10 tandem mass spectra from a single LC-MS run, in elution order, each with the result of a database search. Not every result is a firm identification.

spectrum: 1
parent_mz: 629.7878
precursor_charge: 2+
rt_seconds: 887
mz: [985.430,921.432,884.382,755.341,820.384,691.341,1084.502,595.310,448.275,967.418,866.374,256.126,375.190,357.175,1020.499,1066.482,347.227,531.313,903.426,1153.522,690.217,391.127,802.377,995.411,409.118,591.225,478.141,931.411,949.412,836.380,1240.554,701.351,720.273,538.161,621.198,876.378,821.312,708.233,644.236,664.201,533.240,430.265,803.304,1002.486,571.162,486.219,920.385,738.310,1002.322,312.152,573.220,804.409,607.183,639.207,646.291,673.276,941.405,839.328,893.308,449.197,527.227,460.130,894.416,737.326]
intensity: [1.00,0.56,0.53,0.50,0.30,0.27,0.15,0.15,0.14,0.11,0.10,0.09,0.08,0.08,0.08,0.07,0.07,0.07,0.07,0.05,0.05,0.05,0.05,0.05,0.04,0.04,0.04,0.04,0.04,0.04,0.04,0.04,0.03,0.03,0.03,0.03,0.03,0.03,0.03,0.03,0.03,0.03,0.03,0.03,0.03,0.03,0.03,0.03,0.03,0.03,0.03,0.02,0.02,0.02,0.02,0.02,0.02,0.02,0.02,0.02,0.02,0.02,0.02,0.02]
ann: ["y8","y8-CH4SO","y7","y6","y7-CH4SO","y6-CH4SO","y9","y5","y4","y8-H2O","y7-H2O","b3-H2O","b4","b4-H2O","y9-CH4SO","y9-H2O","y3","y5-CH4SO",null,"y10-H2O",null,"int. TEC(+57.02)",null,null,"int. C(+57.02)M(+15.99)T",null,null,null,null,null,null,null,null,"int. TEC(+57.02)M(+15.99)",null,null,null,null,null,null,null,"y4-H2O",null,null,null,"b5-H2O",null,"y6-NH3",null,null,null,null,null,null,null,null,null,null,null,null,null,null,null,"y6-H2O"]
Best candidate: SSVTEC(+57.02)M(+15.99)TSIK
Probability: 0.99
Next best: nothing close

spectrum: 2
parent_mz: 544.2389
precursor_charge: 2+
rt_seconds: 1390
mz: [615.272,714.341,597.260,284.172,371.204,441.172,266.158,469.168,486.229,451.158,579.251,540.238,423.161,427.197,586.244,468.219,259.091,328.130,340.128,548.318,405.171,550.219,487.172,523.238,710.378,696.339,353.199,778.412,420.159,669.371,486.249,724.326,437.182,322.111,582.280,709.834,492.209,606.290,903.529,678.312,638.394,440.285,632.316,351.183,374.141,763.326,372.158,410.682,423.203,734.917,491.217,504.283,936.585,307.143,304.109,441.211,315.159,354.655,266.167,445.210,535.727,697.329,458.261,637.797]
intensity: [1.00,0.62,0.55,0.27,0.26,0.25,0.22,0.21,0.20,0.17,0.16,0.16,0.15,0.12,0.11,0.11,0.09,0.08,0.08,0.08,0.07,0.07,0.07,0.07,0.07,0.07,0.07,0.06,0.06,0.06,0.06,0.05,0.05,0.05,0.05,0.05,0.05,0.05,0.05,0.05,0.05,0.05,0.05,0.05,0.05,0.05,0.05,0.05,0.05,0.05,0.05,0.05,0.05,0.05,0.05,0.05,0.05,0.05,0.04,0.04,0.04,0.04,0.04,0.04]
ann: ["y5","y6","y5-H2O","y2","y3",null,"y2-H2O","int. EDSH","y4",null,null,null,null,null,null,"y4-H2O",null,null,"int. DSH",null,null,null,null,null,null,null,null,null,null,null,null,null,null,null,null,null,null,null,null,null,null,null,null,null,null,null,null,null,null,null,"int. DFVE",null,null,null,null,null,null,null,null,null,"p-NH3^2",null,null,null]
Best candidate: (-17.03)-QDFVEDSHK
Probability: 0.99
Next best: nothing close

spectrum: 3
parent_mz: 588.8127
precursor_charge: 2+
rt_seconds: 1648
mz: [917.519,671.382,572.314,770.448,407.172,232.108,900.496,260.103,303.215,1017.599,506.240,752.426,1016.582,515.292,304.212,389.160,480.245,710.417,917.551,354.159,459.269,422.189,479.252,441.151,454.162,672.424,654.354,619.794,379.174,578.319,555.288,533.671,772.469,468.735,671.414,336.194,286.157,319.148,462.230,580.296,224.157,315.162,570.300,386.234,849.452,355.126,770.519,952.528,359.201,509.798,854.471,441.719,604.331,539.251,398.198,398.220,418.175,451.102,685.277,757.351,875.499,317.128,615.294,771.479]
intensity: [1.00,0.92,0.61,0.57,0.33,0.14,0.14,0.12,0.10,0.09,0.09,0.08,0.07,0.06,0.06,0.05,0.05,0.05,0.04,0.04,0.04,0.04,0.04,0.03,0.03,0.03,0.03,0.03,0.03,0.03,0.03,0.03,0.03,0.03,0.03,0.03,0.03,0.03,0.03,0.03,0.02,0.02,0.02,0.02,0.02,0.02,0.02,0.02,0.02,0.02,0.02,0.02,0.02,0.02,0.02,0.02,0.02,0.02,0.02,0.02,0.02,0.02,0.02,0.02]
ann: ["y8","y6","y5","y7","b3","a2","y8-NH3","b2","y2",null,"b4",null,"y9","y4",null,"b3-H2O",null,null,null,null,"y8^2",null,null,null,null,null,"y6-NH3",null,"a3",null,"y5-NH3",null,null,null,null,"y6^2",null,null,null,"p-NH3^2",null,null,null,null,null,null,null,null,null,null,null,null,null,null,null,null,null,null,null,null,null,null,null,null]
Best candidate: C(+57.02)VFVVGPDKR
Probability: 0.99
Next best: nothing close

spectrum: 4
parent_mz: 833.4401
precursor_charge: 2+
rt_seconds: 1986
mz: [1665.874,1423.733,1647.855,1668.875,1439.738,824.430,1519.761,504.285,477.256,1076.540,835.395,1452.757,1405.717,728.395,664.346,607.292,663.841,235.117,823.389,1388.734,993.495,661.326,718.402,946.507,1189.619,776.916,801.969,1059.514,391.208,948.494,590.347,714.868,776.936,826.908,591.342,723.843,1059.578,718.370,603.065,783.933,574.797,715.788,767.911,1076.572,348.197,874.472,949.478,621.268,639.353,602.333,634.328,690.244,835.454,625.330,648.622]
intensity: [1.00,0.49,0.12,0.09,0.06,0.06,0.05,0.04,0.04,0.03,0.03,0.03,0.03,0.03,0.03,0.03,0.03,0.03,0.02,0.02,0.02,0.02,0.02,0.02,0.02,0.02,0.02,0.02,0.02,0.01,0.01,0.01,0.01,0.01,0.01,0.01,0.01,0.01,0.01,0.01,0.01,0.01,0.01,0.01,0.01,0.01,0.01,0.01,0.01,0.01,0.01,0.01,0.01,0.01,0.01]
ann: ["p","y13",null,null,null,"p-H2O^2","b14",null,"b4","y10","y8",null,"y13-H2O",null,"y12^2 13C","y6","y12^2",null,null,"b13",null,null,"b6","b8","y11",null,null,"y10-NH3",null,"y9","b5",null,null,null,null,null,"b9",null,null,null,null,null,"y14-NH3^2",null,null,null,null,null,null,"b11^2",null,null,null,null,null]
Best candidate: NKPHIQLDIGSGQMK
Probability: 0.99
Next best: nothing close

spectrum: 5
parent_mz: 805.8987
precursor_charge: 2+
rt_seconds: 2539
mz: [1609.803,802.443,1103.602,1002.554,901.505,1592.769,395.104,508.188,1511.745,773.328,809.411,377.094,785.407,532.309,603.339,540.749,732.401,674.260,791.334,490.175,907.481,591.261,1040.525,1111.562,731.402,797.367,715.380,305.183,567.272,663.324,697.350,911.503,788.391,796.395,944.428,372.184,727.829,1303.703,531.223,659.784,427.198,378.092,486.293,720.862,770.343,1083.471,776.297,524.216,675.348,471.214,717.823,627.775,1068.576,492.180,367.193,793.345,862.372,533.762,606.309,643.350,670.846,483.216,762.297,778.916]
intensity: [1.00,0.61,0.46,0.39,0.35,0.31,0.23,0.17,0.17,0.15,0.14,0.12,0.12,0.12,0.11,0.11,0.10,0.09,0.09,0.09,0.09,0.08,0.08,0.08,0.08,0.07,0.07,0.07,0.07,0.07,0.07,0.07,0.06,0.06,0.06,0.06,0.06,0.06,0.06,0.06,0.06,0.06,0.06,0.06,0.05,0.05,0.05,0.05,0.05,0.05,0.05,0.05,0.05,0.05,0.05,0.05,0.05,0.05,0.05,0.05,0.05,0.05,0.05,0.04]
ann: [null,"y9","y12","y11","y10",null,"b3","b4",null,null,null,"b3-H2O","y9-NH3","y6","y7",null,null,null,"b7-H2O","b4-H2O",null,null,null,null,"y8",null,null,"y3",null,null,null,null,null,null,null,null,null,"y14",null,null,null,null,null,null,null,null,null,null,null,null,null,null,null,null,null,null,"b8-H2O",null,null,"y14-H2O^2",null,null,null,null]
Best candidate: C(+57.02)M(+15.99)SLTTVAQAGGISAK
Probability: 0.99
Next best: nothing close

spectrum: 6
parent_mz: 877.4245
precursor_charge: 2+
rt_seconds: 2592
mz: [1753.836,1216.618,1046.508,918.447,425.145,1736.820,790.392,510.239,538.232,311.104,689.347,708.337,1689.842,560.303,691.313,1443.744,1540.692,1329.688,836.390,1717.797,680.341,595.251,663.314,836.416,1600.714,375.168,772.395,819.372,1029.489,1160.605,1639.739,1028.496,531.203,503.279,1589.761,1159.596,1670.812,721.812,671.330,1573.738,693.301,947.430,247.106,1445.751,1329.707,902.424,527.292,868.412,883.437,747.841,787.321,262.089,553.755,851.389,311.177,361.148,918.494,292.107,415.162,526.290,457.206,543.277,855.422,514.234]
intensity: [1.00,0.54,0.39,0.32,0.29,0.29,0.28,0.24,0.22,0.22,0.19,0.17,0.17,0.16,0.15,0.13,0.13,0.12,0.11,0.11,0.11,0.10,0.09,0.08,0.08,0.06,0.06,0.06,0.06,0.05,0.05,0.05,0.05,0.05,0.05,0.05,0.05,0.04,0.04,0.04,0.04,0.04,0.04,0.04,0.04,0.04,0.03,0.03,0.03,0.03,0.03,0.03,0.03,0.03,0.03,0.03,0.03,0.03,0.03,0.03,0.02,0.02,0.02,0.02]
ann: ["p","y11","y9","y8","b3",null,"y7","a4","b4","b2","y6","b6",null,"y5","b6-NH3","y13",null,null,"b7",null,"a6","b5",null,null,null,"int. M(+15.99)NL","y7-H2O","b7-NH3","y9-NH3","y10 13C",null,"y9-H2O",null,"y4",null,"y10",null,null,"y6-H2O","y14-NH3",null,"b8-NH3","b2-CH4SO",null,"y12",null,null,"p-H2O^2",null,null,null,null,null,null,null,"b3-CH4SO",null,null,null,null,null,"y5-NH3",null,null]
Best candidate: YM(+15.99)NLGLQQTEGQDLK
Probability: 0.99
Next best: nothing close

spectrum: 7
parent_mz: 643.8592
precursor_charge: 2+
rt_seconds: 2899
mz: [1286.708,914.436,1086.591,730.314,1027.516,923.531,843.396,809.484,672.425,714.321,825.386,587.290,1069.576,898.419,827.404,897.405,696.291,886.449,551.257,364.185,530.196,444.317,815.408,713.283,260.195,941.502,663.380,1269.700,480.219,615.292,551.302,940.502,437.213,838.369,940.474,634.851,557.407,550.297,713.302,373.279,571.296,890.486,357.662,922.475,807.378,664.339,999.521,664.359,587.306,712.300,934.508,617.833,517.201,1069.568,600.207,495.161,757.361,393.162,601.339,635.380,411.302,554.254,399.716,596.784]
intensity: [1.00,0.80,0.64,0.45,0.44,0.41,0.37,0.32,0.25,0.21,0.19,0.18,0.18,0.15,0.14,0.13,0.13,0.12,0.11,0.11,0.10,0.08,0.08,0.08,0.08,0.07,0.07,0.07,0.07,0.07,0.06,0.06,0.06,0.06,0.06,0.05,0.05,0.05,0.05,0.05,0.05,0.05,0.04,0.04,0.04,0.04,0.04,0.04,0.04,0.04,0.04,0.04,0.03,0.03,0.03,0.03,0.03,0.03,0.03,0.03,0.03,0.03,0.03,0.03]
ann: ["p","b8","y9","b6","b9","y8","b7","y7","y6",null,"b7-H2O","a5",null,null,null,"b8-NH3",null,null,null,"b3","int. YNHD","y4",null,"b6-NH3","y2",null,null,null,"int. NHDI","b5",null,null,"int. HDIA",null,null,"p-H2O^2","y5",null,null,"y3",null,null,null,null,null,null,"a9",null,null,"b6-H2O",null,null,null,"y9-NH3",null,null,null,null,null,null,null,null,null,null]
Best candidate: SLYNHDIALLK
Probability: 0.99
Next best: nothing close

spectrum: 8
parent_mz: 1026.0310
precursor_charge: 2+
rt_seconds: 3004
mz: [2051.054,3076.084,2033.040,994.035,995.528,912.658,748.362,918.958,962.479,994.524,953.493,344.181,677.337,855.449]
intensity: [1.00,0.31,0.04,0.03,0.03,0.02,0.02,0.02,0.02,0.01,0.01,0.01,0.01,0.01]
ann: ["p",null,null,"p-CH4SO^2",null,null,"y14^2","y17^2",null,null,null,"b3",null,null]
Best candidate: TIEVIGSTELHNAVM(+15.99)HGVK
Probability: 0.55
Next best: other (0.45)

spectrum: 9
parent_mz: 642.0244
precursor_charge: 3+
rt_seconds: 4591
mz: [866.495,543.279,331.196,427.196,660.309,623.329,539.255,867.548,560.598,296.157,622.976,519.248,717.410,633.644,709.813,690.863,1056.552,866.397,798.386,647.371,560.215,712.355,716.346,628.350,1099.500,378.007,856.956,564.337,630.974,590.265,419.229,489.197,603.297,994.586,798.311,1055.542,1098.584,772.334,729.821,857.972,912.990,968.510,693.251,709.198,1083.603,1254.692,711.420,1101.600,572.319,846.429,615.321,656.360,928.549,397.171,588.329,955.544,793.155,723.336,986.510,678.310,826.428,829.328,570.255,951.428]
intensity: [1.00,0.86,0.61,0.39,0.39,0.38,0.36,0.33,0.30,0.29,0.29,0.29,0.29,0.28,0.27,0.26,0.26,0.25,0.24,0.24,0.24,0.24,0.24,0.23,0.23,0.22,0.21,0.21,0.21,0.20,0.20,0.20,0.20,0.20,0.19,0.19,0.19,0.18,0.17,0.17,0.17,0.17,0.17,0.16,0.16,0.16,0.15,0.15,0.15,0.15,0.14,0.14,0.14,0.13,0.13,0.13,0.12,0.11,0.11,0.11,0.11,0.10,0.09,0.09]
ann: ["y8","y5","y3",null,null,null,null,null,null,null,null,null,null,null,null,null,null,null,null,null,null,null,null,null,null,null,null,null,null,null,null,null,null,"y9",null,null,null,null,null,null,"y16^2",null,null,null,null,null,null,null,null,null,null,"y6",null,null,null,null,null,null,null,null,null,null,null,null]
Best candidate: VLDVLMMQKPIIPDPSK
Probability: 0.90
Next best: nothing close

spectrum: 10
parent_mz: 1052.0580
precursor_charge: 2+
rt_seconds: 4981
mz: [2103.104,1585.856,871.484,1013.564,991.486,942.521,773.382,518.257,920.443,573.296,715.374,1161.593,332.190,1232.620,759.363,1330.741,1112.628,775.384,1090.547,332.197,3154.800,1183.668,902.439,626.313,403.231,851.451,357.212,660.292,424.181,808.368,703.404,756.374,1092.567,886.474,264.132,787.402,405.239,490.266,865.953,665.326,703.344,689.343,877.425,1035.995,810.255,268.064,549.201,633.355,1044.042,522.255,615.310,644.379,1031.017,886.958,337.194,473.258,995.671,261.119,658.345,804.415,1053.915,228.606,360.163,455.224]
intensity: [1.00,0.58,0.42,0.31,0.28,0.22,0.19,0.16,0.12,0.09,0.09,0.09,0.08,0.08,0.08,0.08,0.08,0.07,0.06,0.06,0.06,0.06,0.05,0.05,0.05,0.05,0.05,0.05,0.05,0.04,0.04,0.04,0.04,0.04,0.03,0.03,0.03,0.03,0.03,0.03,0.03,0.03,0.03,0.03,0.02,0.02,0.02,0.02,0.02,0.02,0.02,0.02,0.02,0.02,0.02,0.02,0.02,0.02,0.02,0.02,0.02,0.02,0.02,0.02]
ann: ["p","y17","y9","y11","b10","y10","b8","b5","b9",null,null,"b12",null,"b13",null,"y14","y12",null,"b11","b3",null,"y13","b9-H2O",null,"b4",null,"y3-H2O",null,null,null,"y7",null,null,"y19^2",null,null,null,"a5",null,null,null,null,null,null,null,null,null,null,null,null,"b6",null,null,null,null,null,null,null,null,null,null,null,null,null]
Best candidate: AFLADPSAFAVAAPAASAVEVK
Probability: 0.99
Next best: nothing close

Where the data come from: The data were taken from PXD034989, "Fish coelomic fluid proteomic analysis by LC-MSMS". Digestion of the proteins employed trypsin. What were the spectra measured on? timsTOF Pro.